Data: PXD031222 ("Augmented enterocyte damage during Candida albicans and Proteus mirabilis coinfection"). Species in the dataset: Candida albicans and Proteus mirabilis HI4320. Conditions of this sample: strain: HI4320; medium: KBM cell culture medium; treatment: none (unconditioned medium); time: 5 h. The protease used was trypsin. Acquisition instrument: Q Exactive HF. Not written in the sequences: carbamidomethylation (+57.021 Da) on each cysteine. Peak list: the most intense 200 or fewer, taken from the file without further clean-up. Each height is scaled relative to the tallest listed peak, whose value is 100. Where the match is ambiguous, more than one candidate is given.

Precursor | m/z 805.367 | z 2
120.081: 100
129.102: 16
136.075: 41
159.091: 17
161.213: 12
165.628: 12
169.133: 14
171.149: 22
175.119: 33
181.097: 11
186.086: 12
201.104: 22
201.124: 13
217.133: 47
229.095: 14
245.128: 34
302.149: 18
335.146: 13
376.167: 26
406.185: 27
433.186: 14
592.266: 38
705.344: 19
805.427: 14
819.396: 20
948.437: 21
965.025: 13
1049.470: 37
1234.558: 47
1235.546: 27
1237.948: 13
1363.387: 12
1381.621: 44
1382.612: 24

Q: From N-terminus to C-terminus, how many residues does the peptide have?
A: The peptide is 13 residues long.

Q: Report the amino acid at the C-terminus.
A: Arginine, i.e. R.

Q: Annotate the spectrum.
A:
immonium F	120.081
immonium W	159.091
y_1	175.119
internal GQ	186.086
a_2	201.104
internal PF-CO	217.133
internal PF	245.128
internal PFG	302.149
y_2	335.146
b_3	376.167
y_3	406.185
b_4	433.186
y_4	592.266
y_5	705.344
y_6	819.396
y_7	948.437
y_8	1049.470
y_10	1234.558
y_11	1381.621
y_11 isotope	1382.612

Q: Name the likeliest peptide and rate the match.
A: MPFGQTENLWACR - 99%

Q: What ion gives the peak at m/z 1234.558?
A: The signal at m/z 1234.558 is annotated y_10: the last 10 residues (GQTENLWACR), charge 1+.

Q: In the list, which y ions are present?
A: y1, y2, y3, y4, y5, y6, y7, y8, y10 and y11.

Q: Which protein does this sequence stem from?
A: Succinyl-diaminopimelate desuccinylase (dapE, B4EY70, Proteus mirabilis), residues 43 to 55.

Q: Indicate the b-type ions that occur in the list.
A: b3 and b4.